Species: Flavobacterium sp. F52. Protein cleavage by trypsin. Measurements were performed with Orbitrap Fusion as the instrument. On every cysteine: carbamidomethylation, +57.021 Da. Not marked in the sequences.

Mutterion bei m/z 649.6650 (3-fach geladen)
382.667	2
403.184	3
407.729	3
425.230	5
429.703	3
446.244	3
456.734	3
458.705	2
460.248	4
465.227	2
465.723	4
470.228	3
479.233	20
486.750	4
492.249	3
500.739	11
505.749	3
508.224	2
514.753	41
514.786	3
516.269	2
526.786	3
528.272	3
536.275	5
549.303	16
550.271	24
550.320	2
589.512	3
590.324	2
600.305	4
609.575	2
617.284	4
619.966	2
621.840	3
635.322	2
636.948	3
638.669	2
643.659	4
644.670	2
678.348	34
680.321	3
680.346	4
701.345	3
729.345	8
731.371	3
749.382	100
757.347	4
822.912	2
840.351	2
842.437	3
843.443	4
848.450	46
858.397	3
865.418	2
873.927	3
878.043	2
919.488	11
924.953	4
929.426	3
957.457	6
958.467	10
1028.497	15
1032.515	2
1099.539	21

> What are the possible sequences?
1) VTQREDLDAAVAEMLASK: 99%

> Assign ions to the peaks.
749.38 y7, 848.45 y8, 514.75 b9 2+, 678.35 y6, 550.27 b10 2+, 1099.54 b10, 479.23 b8 2+, 549.30 y5, 1028.50 b9, 919.49 y9, 729.35 b6, 957.46 b8, 643.66 p-H2O 3+, 460.25 y9 2+, 873.93 y16 2+, 470.23 b8-H2O 2+, 731.37 y7-H2O, 505.75 b9-H2O 2+, 842.44 b7, 635.32 b12 2+, 865.42 y16-NH3 2+

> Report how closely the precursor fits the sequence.
The mass error is -2.4 ppm, as the calculated m/z is 649.6666.